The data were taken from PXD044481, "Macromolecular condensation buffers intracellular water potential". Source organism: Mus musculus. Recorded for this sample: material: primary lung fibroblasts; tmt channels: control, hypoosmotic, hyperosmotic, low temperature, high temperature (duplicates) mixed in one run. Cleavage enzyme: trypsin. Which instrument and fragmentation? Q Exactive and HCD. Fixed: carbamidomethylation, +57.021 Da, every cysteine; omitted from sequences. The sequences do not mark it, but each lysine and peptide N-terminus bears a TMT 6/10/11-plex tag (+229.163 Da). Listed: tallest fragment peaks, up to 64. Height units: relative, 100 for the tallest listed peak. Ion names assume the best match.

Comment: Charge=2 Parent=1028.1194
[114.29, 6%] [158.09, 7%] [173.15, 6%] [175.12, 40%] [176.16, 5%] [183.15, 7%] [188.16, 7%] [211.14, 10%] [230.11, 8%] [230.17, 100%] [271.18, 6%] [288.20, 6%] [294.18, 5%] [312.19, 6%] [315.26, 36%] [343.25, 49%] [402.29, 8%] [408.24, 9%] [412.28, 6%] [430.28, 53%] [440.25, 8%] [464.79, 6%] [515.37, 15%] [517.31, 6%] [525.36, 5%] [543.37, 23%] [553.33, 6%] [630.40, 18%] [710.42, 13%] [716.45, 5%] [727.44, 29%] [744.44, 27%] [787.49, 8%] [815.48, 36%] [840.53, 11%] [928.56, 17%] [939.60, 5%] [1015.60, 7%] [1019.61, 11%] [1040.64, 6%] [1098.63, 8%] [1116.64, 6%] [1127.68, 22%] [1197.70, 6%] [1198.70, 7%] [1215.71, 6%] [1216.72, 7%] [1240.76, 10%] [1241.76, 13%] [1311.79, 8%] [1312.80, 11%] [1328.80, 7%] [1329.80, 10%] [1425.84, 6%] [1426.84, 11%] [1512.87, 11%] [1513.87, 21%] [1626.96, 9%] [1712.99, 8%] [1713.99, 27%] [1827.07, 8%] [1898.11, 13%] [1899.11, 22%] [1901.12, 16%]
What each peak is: y1-NH3 (158.09), y1 (175.12), int LP-CO (183.15), int LP (211.14), int TQ (230.11), whole tag (230.17), y2-NH3 (271.18), y2 (288.20), int PLT-H2O (294.18), int PLT (312.19), a1 (315.26), b1 (343.25), a2 (402.29), b2-H2O (412.28), b2 (430.28), int PLTQ (440.25), a3 (515.37), y4 (517.31), b3-H2O (525.36), b3 (543.37), int PLTQL (553.33), b4 (630.40), y6-NH3 (710.42), a5 (716.45), y6 (727.44), b5 (744.44), a6 (787.49), b6 (815.48), y7 (840.53), b7 (928.56), y8 (939.60), b8 (1015.60), prec-NH3++ (1019.61), y9 (1040.64), b9-H2O (1098.63), b9 (1116.64), y10 (1127.68), b10-H2O (1197.70), b10-H2O iso1 (1198.70), b10 (1215.71), b10 iso1 (1216.72), y11 (1240.76), y11 iso1 (1241.76), y12 (1311.79), y12 iso1 (1312.80), b11 (1328.80), b11 iso1 (1329.80), b12 (1425.84), y14 (1512.87), y14 iso1 (1513.87), y16 (1712.99)
Putative peptide: LSLSNAISTVLPLTQLR
Confidence: 99%
PTMs: only the fixed ones; Elemental formula: C89[13C]4H164N23[15N]O27; Calculated monoisotopic mass: 2054.2302 Da; Mass error: -2.9 ppm; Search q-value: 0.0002; Protein match: Cytoplasmic dynein 1 heavy chain 1 (Dync1h1, Q9JHU4); Residues: 4573-4589; Order taken from the database: T14-Q15